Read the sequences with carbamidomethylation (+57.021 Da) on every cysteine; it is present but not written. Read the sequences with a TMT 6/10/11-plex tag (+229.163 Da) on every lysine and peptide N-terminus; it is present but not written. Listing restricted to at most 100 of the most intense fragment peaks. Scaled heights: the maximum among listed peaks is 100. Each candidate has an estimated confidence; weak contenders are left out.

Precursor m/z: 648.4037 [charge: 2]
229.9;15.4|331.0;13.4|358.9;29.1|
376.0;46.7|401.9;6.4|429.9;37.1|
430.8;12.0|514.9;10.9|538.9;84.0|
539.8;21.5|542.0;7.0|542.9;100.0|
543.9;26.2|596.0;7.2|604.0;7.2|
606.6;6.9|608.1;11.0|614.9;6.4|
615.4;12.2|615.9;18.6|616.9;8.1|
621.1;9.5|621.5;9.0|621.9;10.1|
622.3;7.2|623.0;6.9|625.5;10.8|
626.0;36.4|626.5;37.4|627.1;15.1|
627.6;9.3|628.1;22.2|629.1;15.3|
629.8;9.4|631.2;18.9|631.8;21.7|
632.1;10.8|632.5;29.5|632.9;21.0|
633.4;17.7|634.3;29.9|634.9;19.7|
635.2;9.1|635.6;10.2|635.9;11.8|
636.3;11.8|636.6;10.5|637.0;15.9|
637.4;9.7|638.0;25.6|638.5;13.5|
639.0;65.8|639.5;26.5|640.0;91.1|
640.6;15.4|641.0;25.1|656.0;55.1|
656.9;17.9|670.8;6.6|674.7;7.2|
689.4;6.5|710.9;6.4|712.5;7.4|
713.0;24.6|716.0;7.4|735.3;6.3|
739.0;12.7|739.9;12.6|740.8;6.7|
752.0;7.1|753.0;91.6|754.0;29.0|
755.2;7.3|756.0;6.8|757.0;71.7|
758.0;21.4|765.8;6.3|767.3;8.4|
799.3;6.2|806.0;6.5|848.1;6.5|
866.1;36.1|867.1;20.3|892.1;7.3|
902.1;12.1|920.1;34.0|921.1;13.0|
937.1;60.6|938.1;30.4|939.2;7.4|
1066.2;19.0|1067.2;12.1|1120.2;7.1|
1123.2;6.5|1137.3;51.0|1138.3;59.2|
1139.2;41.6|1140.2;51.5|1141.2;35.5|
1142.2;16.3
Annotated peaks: y1 +K 376.0; y2 +Y 538.9; y3 +T 640.0; y4 +L 753.0; y5 +L 866.1; y6 +A 937.1; b1 +E 358.9; b2 +A 429.9; b3 +L 542.9; b4 +L 656.0; b5 +T 757.0; b6 +Y 920.1; b4-H2O 638.0; b5-H2O 739.0; b6-H2O 902.1; a2 401.9; a3 514.9; a4 628.1; a6 892.1; p-H2O++ 639.0; b2 isotope 430.8; y2 isotope 539.8; b3 isotope 543.9; b4 isotope 656.9; y4 isotope 754.0; b5 isotope 758.0; y5 isotope 867.1; b6 isotope 921.1; y6 isotope 938.1
Candidate sequences:
1) EALLTYK [highly likely, 95%]
Modified residues: only the fixed ones
Chemical formula: C55[13C]8H104N10[15N]2O16
Theoretical neutral mass: 1294.7902 Da
Share of listed intensity explained: 50%
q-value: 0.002
Species: Homo sapiens
Observed mass: 1294.793 Da
Order taken from the database: none

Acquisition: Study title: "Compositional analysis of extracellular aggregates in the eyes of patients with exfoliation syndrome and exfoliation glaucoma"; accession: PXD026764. Sample source (organism): Homo sapiens. Conditions of this sample: material: lens capsule; fraction: 29% acetonitrile elution step. Cleavage enzyme: trypsin. Fragment spectra were generated by CID and measured on Orbitrap Fusion. The fragment scans are low resolution (about ±0.5 m/z).